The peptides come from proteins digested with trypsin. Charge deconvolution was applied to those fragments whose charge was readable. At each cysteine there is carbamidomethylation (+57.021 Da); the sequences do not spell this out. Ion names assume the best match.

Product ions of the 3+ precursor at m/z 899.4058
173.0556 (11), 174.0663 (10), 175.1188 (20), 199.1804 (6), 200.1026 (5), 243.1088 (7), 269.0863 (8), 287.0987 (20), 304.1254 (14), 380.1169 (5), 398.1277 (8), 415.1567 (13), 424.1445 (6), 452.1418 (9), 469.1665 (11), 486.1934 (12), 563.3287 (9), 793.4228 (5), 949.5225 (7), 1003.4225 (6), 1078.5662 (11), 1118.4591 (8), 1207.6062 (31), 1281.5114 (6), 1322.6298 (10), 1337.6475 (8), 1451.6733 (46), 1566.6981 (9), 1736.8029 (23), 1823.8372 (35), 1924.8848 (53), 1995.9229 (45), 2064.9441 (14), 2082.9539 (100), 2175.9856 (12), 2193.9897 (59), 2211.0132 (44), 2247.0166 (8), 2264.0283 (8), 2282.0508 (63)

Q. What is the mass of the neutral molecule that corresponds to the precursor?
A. First m/z − 1.00728, then × 3: 2695.196 Da.

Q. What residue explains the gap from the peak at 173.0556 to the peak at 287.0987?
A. Spacing 114.0431 -> asparagine (N), residue mass 114.0429.

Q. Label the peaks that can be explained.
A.
- y18, 2082.9539
- y20, 2282.0508
- y19-NH3, 2193.9897
- y16, 1924.8848
- y11, 1451.6733
- y17, 1995.9229
- y19, 2211.0132
- y15, 1823.8372
- y9, 1207.6062
- y14, 1736.8029
- y1, 175.1188
- b3, 287.0987
- y18-H2O, 2064.9441
- b4, 415.1567
- b5, 486.1934
- y8, 1078.5662
- b5-NH3, 469.1665
- b2, 173.0556
- y10, 1322.6298
- y4, 563.3287
- y12, 1566.6981
- b3-H2O, 269.0863
- y20-H2O, 2264.0283
- b4-NH3, 398.1277
- y7, 949.5225
- NQ internal, 243.1088
- y6, 793.4228
- QA internal, 200.1026

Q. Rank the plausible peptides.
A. DGNQAQSATSGLDEDEERTEFLQR
Assignment confidence: 99%

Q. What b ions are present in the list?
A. b2, b3, b4 and b5.

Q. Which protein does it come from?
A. Nipped-B protein (LOC118267316, A0A9R0E5C2, Spodoptera frugiperda), residues 907 to 930 (other genes whose proteins hold it: 1).

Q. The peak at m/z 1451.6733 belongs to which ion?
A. The identity of the m/z 1451.6733 peak is y11: the last 11 residues (EDEERTEFLQR), charge 1+.